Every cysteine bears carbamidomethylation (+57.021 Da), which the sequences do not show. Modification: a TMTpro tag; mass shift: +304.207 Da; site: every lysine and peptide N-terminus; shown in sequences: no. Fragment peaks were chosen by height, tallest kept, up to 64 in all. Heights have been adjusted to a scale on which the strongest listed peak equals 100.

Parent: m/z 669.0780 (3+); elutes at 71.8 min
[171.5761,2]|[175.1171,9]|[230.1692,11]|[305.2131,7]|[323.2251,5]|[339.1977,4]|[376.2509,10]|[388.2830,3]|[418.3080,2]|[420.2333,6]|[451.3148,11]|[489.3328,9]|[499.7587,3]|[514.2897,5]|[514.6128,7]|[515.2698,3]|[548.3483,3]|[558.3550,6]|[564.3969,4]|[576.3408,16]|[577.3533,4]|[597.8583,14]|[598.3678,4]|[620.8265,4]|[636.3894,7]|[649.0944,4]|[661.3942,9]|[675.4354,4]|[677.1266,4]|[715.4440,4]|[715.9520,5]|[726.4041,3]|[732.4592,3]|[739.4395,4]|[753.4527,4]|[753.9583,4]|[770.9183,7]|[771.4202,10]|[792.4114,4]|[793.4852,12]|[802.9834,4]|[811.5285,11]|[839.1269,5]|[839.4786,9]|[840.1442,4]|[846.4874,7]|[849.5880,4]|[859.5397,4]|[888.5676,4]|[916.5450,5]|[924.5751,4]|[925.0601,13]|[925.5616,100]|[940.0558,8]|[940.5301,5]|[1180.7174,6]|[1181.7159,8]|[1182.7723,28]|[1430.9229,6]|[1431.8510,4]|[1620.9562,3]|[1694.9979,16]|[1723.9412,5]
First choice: DGVWKPTLVILR
Confidence in the match: 0.90
Other possibilities: none
Modified residues: only the fixed ones | Precursor mass error: -12.9 ppm | Explained intensity: 16% | Backbone bonds with an ion: 7 of 11 | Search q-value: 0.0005 | Order taken from the database: G2-V3, W4-K5, P6-L8
Peak labels:
b3+ 576.3408
b5++ 597.8583
y7+ 811.5285
y1+ 175.1171
cleaved tag 305.2131
b1+ 420.2333
b10++ 859.5397
b8++ iso1 753.9583
b9++ 802.9834
b8++ 753.4527

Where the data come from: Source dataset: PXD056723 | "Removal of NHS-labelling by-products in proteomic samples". Organisms in this study: Homo sapiens and Bos taurus. Digestion: trypsin. Acquisition: HCD on Orbitrap Ascend.